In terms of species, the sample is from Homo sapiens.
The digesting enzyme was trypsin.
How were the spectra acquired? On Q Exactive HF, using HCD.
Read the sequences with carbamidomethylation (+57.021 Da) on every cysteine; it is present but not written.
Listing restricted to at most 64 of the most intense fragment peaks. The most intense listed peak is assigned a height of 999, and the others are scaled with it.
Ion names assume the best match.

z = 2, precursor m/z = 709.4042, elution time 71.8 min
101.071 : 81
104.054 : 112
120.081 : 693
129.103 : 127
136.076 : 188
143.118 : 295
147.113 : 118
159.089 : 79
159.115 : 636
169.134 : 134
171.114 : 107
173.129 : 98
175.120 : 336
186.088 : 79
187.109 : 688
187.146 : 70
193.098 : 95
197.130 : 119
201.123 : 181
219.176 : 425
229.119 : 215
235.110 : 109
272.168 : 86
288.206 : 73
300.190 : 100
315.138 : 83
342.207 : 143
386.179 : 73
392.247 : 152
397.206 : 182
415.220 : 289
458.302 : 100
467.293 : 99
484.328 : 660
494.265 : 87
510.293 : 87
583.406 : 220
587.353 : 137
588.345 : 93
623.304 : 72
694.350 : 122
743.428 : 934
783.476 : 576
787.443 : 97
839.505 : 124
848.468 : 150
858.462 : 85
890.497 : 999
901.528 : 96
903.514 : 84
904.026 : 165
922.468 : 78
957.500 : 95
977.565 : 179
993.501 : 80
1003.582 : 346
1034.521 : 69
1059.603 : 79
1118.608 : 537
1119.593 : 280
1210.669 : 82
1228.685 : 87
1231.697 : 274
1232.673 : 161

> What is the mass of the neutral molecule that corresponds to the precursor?
1416.794 Da, i.e. (m/z − 1.00728) × 2.

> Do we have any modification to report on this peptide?
The answer is no.

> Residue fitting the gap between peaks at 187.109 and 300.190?
A difference of 113.081 is observed; it matches leucine or isoleucine (L/I), residue mass 113.084.

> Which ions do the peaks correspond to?
175.12 = y1 +R; 288.21 = y2 +L; 484.33 = y4 +PV; 743.43 = y6 +CV; 890.50 = y7 +F; 1003.58 = y8 +L; 1118.61 = y9 +D; 1231.70 = y10 +L; 187.11 = b2 +SV; 300.19 = b3 +L; 415.22 = b4 +D; 397.21 = b4-H2O; 510.29 = b5-H2O; 159.12 = a2; 169.13 = internal VP-CO; 197.13 = internal VP; 201.12 = internal LD-CO; 229.12 = internal LD; 342.21 = internal LDL; 120.08 = immonium F

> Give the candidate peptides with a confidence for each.
SVLDLFCVPVLR - high, 99%

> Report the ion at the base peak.
The ion observed at m/z 890.497 is y7. It represents the last 7 residues (FCVPVLR), charge 1+.

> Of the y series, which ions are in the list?
y1, y2, y4, y6, y7, y8, y9 and y10.

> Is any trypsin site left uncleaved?
Zero missed sites.

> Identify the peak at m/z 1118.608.
m/z 1118.608 = y9; the last 9 residues (DLFCVPVLR), charge 1+.